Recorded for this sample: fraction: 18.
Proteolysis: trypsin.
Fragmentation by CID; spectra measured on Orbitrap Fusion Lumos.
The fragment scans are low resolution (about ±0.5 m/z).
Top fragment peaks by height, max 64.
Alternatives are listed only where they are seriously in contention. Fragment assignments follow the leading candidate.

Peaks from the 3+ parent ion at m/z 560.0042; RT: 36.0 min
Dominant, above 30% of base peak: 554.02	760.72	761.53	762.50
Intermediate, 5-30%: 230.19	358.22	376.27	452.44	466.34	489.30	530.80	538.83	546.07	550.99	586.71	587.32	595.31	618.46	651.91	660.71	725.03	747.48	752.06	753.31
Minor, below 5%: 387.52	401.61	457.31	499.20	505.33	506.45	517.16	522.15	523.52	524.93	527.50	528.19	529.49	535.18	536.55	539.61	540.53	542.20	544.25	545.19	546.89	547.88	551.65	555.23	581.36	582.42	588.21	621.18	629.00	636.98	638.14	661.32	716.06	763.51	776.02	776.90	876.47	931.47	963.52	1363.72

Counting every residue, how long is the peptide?
It contains 8 residues.

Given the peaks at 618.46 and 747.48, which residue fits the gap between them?
Between the peaks lies a gap of 129.02, matching glutamate (E), for which the residue mass is 129.04.

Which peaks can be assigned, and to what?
[(376.27, "y1"), (489.30, "y2"), (618.46, "y3"), (747.48, "y4"), (876.47, "y5"), (963.52, "y6"), (660.71, "y7++"), (931.47, "b4"), (466.34, "b4++"), (530.80, "b5++"), (595.31, "b6++"), (554.02, "p-H2O+++")]

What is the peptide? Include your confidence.
- (tmt)-QK(tmt)SEEELK(tmt) (very high, 99%)

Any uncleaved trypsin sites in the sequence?
1 left uncut: after K2.

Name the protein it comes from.
Small kinetochore-associated protein (KNSTRN, Q9Y448), residues 169 to 176.

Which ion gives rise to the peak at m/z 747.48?
The annotation at m/z 747.48 is y4, which stands for the last 4 residues (EELK), charge 1+.

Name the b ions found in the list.
b4, b5 and b6.